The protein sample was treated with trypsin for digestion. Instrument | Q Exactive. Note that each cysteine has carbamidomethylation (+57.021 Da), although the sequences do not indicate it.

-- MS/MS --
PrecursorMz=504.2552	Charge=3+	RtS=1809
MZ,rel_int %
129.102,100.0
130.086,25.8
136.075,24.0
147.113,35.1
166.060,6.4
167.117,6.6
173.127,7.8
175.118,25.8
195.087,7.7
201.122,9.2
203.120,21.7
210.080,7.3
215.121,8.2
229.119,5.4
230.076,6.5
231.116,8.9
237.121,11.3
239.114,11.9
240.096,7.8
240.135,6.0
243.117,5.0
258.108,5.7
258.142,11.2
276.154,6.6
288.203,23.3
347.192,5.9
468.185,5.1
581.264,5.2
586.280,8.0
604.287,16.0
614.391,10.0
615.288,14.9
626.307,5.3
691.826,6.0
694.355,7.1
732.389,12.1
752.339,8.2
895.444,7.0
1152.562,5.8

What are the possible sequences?
KMVEQYKEQAEK
Estimated confidence: very high

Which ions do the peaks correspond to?
129.102 = y(1)-18; 147.113 = y(1); 130.086 = y(1)-17; 136.075 = imm Y; 604.287 = y(5); 732.389 = y(6); 258.142 = y(2)-18; 586.280 = y(5)-18; 895.444 = y(7); 276.154 = y(2); 691.826 = y(11)^2+; 347.192 = y(3); 1152.562 = y(9); 229.119 = y(4)-18^2+; 626.307 = y(10)^2+; 243.117 = b(2)-17

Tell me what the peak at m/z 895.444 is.
The annotation at m/z 895.444 is y(7), which stands for the last 7 residues (YKEQAEK), charge 1+.

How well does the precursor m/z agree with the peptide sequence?
The calculated m/z is 504.2572, so the error is -3.9 ppm.